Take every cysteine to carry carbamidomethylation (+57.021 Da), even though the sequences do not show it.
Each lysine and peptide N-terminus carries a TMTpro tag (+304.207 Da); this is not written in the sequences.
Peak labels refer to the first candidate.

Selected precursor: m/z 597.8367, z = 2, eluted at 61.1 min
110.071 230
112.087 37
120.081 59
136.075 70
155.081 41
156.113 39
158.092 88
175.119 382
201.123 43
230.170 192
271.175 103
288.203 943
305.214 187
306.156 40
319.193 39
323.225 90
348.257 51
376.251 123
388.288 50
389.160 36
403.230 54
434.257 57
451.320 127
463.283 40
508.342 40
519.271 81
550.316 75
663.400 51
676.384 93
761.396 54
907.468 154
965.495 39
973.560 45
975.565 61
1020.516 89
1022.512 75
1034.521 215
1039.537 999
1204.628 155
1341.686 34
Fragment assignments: y1 at 175.12, y2 at 288.20, y3 at 403.23, b1 at 376.25, b2 at 463.28, b3 at 550.32, b4 at 663.40, b6 at 907.47, y1-17 at 158.09, y2-17 at 271.18, a1 at 348.26, imm. R-17 at 112.09, intact tag at 305.21
Proposed sequence: ASSLEDLR (very high, 99%)
Formula: C44[13C]7H88N12[15N]2O18 | Explained intensity: 43% | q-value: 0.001 | Protein match: 28S rRNA (cytosine-C(5))-methyltransferase (Nsun5, Q8K4F6) | Protein positions: 165-172 | Precursor neutral mass: 1193.659 Da | Order not shown by the fragments: none

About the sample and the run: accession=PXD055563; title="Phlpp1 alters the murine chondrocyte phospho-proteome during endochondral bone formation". Derived from Mus musculus. Cleavage enzyme: trypsin. Note that the instrument was Orbitrap Fusion Lumos.